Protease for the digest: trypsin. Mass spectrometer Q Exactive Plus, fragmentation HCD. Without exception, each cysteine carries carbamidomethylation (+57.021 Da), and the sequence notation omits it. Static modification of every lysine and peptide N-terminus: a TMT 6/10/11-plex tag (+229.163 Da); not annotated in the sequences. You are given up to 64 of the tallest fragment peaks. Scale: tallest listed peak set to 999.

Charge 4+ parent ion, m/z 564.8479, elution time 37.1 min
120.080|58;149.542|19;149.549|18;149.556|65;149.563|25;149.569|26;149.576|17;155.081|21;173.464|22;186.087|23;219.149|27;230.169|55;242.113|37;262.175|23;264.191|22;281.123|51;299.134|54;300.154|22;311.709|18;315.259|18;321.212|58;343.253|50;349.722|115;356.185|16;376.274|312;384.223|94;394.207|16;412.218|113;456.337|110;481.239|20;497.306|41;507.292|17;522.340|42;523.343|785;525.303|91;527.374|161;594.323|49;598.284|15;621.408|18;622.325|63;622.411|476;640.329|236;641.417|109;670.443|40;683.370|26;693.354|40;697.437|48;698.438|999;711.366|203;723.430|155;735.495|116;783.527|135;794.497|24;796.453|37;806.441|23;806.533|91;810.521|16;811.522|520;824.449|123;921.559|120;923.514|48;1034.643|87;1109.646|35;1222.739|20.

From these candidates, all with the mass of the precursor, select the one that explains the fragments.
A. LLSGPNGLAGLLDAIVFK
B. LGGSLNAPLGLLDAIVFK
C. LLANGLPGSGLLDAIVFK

The answer is C. Counting the matched b and y ions gives 14 for A, 12 for B and 18 for C.

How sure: 0.99
Marked peaks: 120.080 -> imm. F, 155.081 -> PG internal, 186.087 -> AN internal, 230.169 -> whole tag, 242.113 -> PGS internal, 262.175 -> y(2)^2+, 299.134 -> PGSG internal, 300.154 -> LDA internal, 311.709 -> y(3)^2+, 315.259 -> a(1), 343.253 -> b(1), 376.274 -> y(1), 412.218 -> PGSGL internal, 456.337 -> b(2), 523.343 -> y(2), 525.303 -> PGSGLL internal, 527.374 -> b(3), 622.411 -> y(3), 641.417 -> b(4), 670.443 -> a(5), 698.438 -> b(5), 723.430 -> y(12)^2+, 735.495 -> y(4), 783.527 -> a(6), 794.497 -> b(6)-NH3, 806.533 -> y(5), 811.522 -> b(6), 921.559 -> y(6), 1034.643 -> y(7), 1109.646 -> b(10), 1222.739 -> b(11)